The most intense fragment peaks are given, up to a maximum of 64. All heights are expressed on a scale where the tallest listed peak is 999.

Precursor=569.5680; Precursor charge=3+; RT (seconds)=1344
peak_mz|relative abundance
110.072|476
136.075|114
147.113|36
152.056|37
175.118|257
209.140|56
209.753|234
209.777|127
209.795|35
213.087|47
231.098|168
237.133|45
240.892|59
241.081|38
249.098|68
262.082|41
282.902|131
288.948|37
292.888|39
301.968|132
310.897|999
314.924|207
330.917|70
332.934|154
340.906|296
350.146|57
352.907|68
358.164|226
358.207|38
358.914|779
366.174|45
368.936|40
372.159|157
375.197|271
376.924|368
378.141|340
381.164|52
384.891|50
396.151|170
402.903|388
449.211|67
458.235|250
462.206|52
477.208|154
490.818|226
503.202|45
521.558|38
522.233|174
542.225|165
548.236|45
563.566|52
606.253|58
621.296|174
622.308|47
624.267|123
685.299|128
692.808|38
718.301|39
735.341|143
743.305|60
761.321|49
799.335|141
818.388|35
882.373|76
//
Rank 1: EEHVEHM[Oxidation]NYM[Oxidation]AER [0.99]
Modified residues: oxidation on M7 and oxidation on M10; Formula: C69H103N21O26S2; Monoisotopic mass: 1705.6825 Da; Error: -0.2 ppm; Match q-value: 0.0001; Observed mass: 1705.682 Da; Residues the ladder does not order: E1-H3, V4-E5, A11-E12
What each peak is:
  110.07 immonium H
  378.14 b3-H2O
  375.20 y3
  175.12 y1
  458.24 y4-CH4SO
  522.23 y4
  621.30 y5-CH4SO
  396.15 b3
  231.10 a2
  542.23 y8(2+)
  372.16 b6-H2O(2+)
  477.21 b4-H2O
  735.34 y6-CH4SO
  799.34 y6
  685.30 y5
  624.27 b5
  136.08 immonium Y
  882.37 y7-CH4SO
  743.31 b6-H2O
  606.25 b5-H2O
  563.57 prec-H2O(3+)
  381.16 b6(2+)
  761.32 b6
  366.17 EHV internal
  548.24 prec-CH4SO(3+)
  241.08 b2-H2O

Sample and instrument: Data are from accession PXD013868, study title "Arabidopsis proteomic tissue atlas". The sample was sourced from Arabidopsis thaliana. Recorded for this sample: strain: Columbia-0; genotype: wild type. Proteolysis: trypsin. Tandem mass spectra were obtained on Q Exactive HF by means of HCD fragmentation.